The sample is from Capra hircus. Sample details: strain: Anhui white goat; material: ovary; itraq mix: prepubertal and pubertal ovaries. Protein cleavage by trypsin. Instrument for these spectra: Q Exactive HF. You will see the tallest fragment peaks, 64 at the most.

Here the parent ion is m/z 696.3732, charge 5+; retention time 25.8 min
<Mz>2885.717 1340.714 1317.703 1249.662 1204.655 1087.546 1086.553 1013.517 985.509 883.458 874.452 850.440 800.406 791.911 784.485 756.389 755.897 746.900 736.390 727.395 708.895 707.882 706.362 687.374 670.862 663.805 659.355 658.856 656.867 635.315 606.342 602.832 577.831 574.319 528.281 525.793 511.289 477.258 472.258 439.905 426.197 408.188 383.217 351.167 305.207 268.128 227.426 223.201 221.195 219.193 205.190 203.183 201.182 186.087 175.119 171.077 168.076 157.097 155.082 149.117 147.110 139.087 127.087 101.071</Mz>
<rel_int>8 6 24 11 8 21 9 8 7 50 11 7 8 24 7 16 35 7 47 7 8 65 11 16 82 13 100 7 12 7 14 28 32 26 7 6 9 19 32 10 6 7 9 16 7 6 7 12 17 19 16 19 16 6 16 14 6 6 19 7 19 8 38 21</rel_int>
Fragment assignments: none
Best hit: not identified
Neutral mass: 3476.830 Da